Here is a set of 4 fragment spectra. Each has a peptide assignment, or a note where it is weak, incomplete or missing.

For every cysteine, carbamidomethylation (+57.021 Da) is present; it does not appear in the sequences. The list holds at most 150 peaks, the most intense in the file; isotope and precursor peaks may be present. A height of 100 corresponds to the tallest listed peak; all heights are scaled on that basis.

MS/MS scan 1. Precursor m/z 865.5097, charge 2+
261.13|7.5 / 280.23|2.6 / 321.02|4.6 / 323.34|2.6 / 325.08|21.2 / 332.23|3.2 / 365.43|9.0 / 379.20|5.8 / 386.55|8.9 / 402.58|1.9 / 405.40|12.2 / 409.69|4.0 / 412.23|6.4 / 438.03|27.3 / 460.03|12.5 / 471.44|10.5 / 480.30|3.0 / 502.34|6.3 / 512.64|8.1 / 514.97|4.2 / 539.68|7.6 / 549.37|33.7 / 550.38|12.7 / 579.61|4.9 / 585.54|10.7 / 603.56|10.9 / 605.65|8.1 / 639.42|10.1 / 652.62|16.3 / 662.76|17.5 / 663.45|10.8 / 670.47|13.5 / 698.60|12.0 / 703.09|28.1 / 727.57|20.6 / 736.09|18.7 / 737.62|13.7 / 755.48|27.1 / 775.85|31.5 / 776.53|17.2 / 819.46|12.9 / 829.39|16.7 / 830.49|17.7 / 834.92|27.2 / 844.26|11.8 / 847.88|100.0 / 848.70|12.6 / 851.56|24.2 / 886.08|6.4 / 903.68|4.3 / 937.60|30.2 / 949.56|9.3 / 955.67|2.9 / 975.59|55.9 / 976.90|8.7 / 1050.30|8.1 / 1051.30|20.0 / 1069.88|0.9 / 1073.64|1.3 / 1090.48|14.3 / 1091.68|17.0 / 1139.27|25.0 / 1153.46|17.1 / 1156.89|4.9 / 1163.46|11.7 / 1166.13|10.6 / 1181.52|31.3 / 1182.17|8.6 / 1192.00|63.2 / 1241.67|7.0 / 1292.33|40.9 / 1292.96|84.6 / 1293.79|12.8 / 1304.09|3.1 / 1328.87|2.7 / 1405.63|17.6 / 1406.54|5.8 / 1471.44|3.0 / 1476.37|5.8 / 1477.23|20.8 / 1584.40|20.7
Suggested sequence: [Delta:H(2)C(2)]-VQALTTDISLIFAALK
Confidence: 85%
PTMs: an acetaldehyde adduct on the N-terminus; Theoretical neutral mass: 1729.0026 Da; Bonds covered: 8 of 15; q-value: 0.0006; From protein: La-related protein 1 (LARP1, Q6PKG0); Observed mass: 1729.005 Da
Marked peaks: 1292.96 is y12+ | 1192.00 is y11+ | 975.59 is y9+ | 549.37 is y5+ | 775.85 is y7+ | 1181.52 is b11+ | 937.60 is b9-H2O+ | 755.48 is b7+ | 851.56 is b8-NH3+ | 325.08 is b3+ | 727.57 is a7+ | 1090.48 is y10+ | 737.62 is b7-H2O+ | 1293.79 is y12+ iso1 | 550.38 is y5+ iso1 | 955.67 is b9+ | 1328.87 is b12+ | 402.58 is y4+ | 1073.64 is y10-NH3+

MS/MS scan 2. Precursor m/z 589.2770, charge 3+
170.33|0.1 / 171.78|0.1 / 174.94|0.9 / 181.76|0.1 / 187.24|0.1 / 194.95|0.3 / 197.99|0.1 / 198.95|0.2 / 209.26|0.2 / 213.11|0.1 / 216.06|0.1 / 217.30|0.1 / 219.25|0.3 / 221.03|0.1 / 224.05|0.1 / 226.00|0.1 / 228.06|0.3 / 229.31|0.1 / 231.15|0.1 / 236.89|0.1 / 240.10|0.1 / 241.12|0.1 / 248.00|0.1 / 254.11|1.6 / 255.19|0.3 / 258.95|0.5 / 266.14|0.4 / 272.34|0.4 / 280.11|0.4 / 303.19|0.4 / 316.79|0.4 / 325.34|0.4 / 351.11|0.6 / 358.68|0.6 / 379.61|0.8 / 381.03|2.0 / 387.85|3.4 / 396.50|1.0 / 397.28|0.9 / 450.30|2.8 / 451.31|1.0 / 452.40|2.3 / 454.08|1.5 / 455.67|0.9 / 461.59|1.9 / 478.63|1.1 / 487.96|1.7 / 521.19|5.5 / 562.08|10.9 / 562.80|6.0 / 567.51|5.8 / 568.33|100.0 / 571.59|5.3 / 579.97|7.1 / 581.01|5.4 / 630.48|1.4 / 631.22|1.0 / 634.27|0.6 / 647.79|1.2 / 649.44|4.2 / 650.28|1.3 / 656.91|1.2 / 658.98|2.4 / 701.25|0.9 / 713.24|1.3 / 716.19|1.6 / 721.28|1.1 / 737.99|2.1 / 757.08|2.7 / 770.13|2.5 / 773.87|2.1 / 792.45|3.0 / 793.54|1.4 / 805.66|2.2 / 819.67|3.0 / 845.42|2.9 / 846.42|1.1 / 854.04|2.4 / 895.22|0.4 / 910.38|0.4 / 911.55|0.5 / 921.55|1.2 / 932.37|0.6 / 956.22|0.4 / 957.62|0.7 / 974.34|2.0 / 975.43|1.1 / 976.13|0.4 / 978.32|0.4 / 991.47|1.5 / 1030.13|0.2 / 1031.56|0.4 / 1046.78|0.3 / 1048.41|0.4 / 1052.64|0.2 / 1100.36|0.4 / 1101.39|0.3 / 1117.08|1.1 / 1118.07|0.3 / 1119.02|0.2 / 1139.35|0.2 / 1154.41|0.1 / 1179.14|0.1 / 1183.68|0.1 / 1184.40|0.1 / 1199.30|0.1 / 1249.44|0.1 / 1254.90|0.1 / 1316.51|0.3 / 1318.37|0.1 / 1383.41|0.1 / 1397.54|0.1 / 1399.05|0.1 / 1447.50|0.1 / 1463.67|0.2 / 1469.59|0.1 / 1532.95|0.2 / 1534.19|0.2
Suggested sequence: RPAEDM[Oxidation]EEE[Methyl]QAFKR
Confidence: 90%
PTMs: oxidation on M6 and methylation on E9; Chemical formula: C73H116N22O27S; Theoretical neutral mass: 1764.8101 Da; Bonds covered: 7 of 13; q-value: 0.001; From protein: Heterogeneous nuclear ribonucleoprotein K (HNRNPK, P61978); Observed mass: 1764.809 Da
Marked peaks: 521.19 is y4+ | 649.44 is y5+ | 792.45 is y6+ | 845.42 is b7+ | 450.30 is y3+ | 757.08 is y12++ | 658.98 is b11++ | 452.40 is y7-H2O++ | 805.66 is y13++ | 974.34 is b8+ | 793.54 is y6+ iso1 | 650.28 is y5+ iso1 | 975.43 is b8+ iso1 | 846.42 is b7+ iso1 | 451.31 is y3+ iso1

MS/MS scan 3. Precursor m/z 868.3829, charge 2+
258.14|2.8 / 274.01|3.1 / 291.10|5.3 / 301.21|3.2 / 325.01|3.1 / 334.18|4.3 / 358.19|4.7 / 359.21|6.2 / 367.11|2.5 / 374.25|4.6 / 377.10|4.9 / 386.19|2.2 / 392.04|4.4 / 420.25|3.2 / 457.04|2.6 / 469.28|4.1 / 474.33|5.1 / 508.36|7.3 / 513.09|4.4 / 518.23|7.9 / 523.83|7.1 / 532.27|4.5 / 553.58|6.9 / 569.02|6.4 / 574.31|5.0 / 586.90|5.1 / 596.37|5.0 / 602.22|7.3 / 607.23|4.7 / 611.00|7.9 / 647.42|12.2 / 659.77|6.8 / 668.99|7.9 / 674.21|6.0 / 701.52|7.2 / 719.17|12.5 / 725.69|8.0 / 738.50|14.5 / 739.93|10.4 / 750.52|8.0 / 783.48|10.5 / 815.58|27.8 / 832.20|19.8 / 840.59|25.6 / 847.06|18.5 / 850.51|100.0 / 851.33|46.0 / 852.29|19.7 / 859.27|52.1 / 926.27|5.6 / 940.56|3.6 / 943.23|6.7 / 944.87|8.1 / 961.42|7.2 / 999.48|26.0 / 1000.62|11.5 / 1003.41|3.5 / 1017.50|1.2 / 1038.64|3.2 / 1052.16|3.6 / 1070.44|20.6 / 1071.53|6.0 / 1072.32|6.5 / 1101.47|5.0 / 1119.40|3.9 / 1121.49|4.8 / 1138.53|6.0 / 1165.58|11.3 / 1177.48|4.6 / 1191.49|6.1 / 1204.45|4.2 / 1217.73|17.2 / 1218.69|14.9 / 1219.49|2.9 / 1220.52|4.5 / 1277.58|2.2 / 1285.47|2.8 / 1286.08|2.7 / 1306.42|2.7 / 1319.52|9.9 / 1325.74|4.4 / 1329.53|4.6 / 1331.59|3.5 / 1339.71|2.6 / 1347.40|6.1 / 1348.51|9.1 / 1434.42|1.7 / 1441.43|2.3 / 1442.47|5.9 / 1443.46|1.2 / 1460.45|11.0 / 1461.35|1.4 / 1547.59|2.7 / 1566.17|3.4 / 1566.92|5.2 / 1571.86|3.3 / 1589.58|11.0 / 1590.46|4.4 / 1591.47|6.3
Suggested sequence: [Acetyl]-GASCTFAHSQEELEK
Confidence: 80%
Observed mass: 1734.751 Da
Marked peaks: 859.27 is p-H2O++ | 999.48 is y8+ | 1070.44 is y9+ | 1217.73 is y10+ | 1218.69 is y10+ iso1 | 719.17 is b7-H2O+ | 647.42 is y5+ | 1000.62 is y8+ iso1 | 1460.45 is b13+ | 1589.58 is b14+ | 783.48 is y13++ | 739.93 is y12++ | 1319.52 is a12+ | 518.23 is y4+ | 961.42 is b9+ | 1347.40 is b12+ | 1329.53 is b12-H2O+ | 1590.46 is b14+ iso1 | 1547.59 is y13-H2O+ | 1461.35 is b13+ iso1

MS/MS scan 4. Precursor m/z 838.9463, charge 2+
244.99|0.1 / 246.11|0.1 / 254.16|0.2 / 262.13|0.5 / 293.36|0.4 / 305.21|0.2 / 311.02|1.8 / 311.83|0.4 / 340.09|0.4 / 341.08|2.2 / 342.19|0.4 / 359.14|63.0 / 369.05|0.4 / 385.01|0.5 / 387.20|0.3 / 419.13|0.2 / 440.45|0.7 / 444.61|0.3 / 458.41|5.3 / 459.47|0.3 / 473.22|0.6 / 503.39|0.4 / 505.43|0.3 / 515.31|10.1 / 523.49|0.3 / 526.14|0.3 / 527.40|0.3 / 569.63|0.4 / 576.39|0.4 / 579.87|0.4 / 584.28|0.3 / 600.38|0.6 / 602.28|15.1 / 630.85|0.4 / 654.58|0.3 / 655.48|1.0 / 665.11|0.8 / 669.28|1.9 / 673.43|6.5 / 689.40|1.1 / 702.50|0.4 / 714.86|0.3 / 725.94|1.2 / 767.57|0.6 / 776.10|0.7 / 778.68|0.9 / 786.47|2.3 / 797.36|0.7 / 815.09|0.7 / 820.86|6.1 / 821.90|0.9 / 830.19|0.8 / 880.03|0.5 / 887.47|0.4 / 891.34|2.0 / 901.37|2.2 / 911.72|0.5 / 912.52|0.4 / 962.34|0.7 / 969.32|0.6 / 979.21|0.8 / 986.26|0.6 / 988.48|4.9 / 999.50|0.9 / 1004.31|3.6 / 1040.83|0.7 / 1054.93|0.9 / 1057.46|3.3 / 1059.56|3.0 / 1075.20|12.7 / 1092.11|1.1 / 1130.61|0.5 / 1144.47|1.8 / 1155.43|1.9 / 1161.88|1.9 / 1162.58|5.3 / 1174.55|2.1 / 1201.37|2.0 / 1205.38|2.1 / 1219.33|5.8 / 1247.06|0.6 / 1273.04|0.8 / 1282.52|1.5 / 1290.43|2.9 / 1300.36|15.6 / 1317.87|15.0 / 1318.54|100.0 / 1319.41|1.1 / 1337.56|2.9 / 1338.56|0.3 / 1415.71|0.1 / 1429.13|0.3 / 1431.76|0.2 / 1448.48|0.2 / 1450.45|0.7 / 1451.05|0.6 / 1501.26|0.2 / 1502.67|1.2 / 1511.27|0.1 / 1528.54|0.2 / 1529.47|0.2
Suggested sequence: E[Methyl]GVDESFIKEAVLAR
Confidence: 35%
Other candidates: RSALSSSLRDLSEAGK (confidence 10%)
Another sequence also explains some of the peaks.
Observed mass: 1675.878 Da
Marked peaks (best match): 1318.54 is b12+ | 359.14 is y3+ | 515.31 is y9-H2O++ or y9-NH3++ | 458.41 is y4+ | 786.47 is y7+ | 341.08 is y3-H2O+ | 1201.37 is b11-H2O+ | 1319.41 is b12+ iso1 | 459.47 is y4+ iso1

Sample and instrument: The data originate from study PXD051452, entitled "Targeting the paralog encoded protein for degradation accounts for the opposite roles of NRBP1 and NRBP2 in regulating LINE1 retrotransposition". Sample source (organism): Homo sapiens. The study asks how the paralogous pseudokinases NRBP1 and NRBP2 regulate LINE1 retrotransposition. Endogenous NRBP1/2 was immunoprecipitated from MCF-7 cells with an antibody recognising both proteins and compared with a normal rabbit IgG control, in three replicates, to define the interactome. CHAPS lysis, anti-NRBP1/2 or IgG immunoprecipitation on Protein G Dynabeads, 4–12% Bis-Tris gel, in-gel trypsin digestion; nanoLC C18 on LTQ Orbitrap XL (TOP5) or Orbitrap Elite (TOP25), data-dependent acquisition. Protease: trypsin. Fragments were measured at unit resolution, so match them within 0.5 m/z.